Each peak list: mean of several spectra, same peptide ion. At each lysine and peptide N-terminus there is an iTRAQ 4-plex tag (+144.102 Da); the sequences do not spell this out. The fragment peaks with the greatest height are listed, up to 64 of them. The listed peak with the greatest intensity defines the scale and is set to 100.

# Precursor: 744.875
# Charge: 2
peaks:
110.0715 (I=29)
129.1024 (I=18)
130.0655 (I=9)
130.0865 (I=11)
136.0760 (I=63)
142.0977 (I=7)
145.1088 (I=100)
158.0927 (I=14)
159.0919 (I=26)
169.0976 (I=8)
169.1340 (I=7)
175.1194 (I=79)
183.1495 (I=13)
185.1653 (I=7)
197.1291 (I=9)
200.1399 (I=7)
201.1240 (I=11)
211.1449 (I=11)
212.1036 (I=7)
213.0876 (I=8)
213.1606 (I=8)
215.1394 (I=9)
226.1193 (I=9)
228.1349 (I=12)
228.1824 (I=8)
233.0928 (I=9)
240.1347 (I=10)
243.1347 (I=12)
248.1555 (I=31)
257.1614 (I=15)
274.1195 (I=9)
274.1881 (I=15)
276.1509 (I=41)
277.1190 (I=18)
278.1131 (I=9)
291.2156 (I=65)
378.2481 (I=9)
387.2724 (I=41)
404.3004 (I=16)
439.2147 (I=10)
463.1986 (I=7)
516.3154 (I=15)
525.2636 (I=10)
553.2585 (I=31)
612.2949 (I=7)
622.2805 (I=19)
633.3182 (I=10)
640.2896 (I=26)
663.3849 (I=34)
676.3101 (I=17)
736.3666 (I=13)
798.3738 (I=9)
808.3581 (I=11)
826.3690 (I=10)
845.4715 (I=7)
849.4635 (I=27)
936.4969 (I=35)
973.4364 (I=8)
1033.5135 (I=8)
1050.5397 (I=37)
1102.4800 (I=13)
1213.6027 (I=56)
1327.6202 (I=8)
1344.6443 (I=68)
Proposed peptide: MYNSWFEIVR, 0.99
Molecular formula: C67[13C]3H101N16[15N]O17S
Calculated monoisotopic mass: 1487.7353 Da
Matched intensity: 69%
Cleavages seen: 9 of 9
What each peak is: 136.0760 (Y immonium), 145.1088 (intact tag), 158.0927 (y1-NH3), 159.0919 (W immonium), 175.1194 (y1), 185.1653 (int(IV-CO)), 213.1606 (int(IV)), 215.1394 (int(EI-CO)), 243.1347 (int(EI)), 248.1555 (a1), 257.1614 (y2-NH3), 274.1195 (int(SW)), 274.1881 (y2), 276.1509 (b1), 277.1190 (int(FE)), 278.1131 (int(YN)), 387.2724 (y3), 439.2147 (b2), 463.1986 (int(WFE)), 516.3154 (y4), 525.2636 (a3), 553.2585 (b3), 612.2949 (a4), 622.2805 (b4-H2O), 640.2896 (b4), 663.3849 (y5), 736.3666 (precursor-NH3²⁺), 798.3738 (a5), 808.3581 (b5-H2O), 826.3690 (b5), 849.4635 (y6), 936.4969 (y7), 973.4364 (b6), 1033.5135 (y8-NH3), 1050.5397 (y8), 1102.4800 (b7), 1213.6027 (y9)

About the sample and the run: The sample was sourced from Plasmodium falciparum. Fragmentation used: HCD.